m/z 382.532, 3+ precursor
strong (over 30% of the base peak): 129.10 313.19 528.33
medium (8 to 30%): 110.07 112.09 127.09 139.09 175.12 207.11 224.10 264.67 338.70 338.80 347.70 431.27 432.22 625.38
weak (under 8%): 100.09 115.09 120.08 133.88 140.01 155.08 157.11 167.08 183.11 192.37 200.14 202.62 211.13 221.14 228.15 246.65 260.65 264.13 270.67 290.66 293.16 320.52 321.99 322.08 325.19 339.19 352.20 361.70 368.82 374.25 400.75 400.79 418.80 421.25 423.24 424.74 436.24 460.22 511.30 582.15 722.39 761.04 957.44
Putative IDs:
#1 AKGPS(ph)PPGAKR (confident)
Mods: phosphorylation on S5 | Formula: C46H81N16O16P | Theoretical neutral mass: 1144.5754 Da | Matched intensity: 47% | Cleavages seen: 6 of 10 | Source protein: ATPase WRNIP1 (WRNIP1, Q96S55) | Taxon: Homo sapiens | Neutral mass: 1144.574 Da | Residues the ladder does not order: A1-K2, G3-S5, A9-K10
Fragment assignments:
112.09: immonium R-NH3
120.08: b3-H2O²⁺
127.09: internal GP-CO
155.08: internal GP
157.11: y1-H2O
175.12: y1
183.11: b2-NH3
200.14: b2
260.65: b6-H3PO4²⁺
264.67: y5²⁺
313.19: y6²⁺
322.08: internal GPS(ph)
347.70: y7-H3PO4²⁺
374.25: y3
423.24: b5-H3PO4
424.74: y9-H3PO4²⁺
431.27: y4
511.30: y5-NH3
528.33: y5
625.38: y6

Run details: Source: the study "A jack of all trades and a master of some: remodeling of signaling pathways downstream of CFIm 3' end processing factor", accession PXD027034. Source organism: Homo sapiens. Conditions of this sample: material: cultured cells (cell line). Instrument: Q Exactive HF.